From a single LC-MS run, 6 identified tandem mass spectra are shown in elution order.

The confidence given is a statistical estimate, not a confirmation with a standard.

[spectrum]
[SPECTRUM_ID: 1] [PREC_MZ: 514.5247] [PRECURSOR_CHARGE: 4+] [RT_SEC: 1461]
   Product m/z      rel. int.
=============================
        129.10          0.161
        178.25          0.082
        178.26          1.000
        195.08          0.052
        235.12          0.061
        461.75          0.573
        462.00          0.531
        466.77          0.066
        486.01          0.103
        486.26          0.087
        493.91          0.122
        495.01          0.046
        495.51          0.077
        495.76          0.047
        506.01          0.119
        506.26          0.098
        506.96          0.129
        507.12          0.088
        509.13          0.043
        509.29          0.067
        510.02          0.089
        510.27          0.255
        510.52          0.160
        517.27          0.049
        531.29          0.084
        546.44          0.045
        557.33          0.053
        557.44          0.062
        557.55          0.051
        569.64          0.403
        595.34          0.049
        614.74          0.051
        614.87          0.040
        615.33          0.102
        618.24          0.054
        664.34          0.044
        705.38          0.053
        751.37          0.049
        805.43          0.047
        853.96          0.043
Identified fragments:
m/z 466.77: y8^2+
m/z 531.29: y9^2+
m/z 595.34: y10^2+
m/z 705.38: y12^2+
m/z 805.43: y14^2+
m/z 615.33: y16^3+
m/z 461.75: y16^4+
m/z 486.01: y17^4+
m/z 853.96: b15^2+
m/z 195.08: b2-NH3
m/z 510.02: precursor-H2O^4+
m/z 510.27: precursor-NH3^4+
m/z 462.00: y16^4+ iso1
m/z 486.26: y17^4+ iso1
m/z 510.52: precursor-NH3^4+ iso1
Hits:
#1 NPHPSLGYKEIRKGESRS	probable, 90%
Molecular formula: C88H143N29O28 | Precursor error: +1.9 ppm | Organism: Homo sapiens | Neutral mass: 2054.070 Da | Residues the ladder does not order: H3-P4, S5-L6, G7-Y8, I11-E15, S16-S18

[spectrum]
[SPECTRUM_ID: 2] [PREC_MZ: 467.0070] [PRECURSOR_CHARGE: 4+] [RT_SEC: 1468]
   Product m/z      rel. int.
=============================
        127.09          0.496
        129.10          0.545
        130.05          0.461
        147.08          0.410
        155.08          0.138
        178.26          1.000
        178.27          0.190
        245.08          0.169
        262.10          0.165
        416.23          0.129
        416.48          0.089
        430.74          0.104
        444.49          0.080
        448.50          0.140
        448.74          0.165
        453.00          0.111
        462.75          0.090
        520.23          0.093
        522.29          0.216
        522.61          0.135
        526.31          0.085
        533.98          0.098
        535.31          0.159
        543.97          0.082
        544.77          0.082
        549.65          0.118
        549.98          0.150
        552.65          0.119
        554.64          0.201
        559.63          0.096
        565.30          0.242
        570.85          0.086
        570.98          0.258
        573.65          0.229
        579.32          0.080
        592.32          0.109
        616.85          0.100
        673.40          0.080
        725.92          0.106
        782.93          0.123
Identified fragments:
m/z 147.08: y1
m/z 262.10: y2
m/z 616.85: y10^2+
m/z 673.40: y11^2+
m/z 570.98: y14^3+
m/z 155.08: b2
m/z 520.23: b5
m/z 535.31: b14^3+
m/z 573.65: b15^3+
m/z 130.05: y1-NH3
m/z 245.08: y2-NH3
m/z 127.09: a2
m/z 462.75: precursor-NH3^4+
Hits:
#1 GPNNHLLKNM[Oxidation]KKIVDQ	probable, 90%
Molecular formula: C80H137N25O24S | Precursor error: -0.0 ppm | Organism: Homo sapiens | Neutral mass: 1863.999 Da | Residues the ladder does not order: G1-P2, N3-H5, L7-V14

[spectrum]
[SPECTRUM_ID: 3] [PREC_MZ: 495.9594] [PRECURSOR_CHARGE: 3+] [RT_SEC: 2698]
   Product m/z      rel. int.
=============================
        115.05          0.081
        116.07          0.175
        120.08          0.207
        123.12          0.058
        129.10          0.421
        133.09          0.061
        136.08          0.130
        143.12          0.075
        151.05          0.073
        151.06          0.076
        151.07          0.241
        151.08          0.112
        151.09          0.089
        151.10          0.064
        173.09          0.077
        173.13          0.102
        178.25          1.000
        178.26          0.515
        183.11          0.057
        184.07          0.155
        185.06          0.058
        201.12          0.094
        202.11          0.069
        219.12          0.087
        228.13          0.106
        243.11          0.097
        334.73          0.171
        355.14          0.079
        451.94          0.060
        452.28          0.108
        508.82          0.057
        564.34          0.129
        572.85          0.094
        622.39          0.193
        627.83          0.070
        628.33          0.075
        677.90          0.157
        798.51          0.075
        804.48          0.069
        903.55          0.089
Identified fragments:
m/z 804.48: y7
m/z 903.55: y8
m/z 452.28: y8^2+
m/z 508.82: y9^2+
m/z 572.85: y10^2+
m/z 622.39: y11^2+
m/z 115.05: b2
m/z 243.11: b3
m/z 201.12: y2-H2O
m/z 564.34: y10-NH3^2+
m/z 677.90: y12-NH3^2+
Hits:
#1 GGQVQIVTKKIDLS	probable, 90%
Molecular formula: C65H116N18O21 | Precursor error: +0.1 ppm | Organism: Homo sapiens | Neutral mass: 1484.856 Da | Residues the ladder does not order: T8-S14

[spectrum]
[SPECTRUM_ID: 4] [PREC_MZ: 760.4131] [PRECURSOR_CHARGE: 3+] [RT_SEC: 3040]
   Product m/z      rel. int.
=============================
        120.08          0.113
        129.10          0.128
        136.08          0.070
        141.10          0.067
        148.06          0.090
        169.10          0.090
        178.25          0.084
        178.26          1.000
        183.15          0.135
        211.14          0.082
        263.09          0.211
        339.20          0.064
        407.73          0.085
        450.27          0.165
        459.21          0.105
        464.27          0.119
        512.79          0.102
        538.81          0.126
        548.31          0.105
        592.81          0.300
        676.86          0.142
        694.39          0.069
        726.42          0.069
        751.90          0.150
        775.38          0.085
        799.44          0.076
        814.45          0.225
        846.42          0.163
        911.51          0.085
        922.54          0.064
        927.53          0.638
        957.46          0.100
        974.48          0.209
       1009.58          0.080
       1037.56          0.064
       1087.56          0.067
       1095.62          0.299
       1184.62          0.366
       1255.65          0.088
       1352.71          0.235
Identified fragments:
m/z 148.06: y1
m/z 263.09: y2
m/z 459.21: y4
m/z 775.38: y7
m/z 846.42: y8
m/z 974.48: y9
m/z 1087.56: y10
m/z 1184.62: y11
m/z 592.81: y11^2+
m/z 1255.65: y12
m/z 1352.71: y13
m/z 676.86: y13^2+
m/z 814.45: b7
m/z 407.73: b7^2+
m/z 927.53: b8
m/z 464.27: b8^2+
m/z 512.79: b9^2+
m/z 1095.62: b10
m/z 548.31: b10^2+
m/z 957.46: y9-NH3
m/z 141.10: internal-PA-CO
m/z 169.10: internal-PA
m/z 183.15: internal-IP-CO
m/z 211.14: internal-IP
m/z 339.20: internal-PIQ
m/z 120.08: imm(F)
Hits:
#1 KPKDPTFIPAPIQAKTSPVDE	confident, 99%
Molecular formula: C104H167N25O32 | Precursor error: -1.5 ppm | Organism: Homo sapiens | Neutral mass: 2278.217 Da | Residues the ladder does not order: K1-F7, K15-S17, P18-V19

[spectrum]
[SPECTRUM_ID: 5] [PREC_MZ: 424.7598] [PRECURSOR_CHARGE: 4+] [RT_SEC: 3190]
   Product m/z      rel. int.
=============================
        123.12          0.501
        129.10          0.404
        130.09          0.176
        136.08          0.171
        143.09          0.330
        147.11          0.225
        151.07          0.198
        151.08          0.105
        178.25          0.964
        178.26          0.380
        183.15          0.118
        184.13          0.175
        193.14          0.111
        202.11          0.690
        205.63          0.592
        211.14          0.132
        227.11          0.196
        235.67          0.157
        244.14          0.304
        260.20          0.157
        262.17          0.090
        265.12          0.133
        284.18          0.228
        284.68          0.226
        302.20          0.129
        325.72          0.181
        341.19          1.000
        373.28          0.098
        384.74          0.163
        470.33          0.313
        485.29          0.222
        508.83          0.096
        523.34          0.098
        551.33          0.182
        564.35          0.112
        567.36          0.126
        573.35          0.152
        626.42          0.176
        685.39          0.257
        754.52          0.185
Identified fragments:
m/z 147.11: y1
m/z 260.20: y2
m/z 373.28: y3
m/z 470.33: y4
m/z 235.67: y4^2+
m/z 626.42: y6
m/z 754.52: y7
m/z 508.83: y9^2+
m/z 573.35: y10^2+
m/z 244.14: b2
m/z 341.19: b3
m/z 551.33: b5
m/z 129.10: y1-H2O
m/z 130.09: y1-NH3
m/z 227.11: b2-NH3
m/z 523.34: a5
m/z 136.08: imm(Y)
Hits:
#1 SRPPLEYVKGVPLIK	confident, 99%
Molecular formula: C80H134N20O20 | Precursor error: +1.0 ppm | Neutral mass: 1695.010 Da | Residues the ladder does not order: S1-R2, P4-L5, Y7-V8, G10-V11

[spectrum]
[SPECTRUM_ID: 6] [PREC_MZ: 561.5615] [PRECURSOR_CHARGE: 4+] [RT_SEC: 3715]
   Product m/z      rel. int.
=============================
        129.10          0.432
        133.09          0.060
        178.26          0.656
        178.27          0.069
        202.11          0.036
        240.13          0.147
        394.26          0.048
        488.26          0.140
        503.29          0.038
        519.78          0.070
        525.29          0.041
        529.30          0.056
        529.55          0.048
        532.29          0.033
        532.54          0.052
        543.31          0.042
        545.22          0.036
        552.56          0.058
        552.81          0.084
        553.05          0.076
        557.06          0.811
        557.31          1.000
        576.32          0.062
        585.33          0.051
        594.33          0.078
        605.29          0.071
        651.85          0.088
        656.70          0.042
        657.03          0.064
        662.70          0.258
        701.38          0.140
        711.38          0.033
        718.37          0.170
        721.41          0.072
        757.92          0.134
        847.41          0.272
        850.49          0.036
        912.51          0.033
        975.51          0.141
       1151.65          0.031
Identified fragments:
m/z 605.29: y5
m/z 718.37: y6
m/z 847.41: y7
m/z 975.51: y8
m/z 488.26: y8^2+
m/z 594.33: y10^2+
m/z 651.85: y11^2+
m/z 701.38: y12^2+
m/z 757.92: y13^2+
m/z 850.49: y15^2+
m/z 662.70: y18^3+
m/z 529.30: y19^4+
m/z 585.33: b11^2+
m/z 240.13: b2-H2O
m/z 711.38: b7-H2O
m/z 519.78: b10-H2O^2+
m/z 1151.65: b11-H2O
m/z 576.32: b11-H2O^2+
m/z 557.06: precursor-H2O^4+
m/z 557.31: precursor-NH3^4+
m/z 529.55: y19^4+ iso1
Hits:
#1 EKGTQGKIVDLVKELDRDTV	confident, 99%
Molecular formula: C96H167N27O34 | Precursor error: +0.0 ppm | Organism: Homo sapiens | Neutral mass: 2242.217 Da | Residues the ladder does not order: G3-Q5, G6-K7, D16-V20

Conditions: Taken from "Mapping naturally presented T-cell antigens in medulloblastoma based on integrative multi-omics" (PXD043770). Sample organism: Homo sapiens. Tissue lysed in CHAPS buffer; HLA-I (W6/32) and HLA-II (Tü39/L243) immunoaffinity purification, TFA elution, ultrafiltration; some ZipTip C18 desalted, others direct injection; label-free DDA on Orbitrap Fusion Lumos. Sample details: material: brain tumor tissue; clinical group: medulloblastoma; extract: HLA class II immunoprecipitation (Tü39 and L243). The peptides were analyzed without enzymatic digestion. Setup: Orbitrap Fusion Lumos, HCD.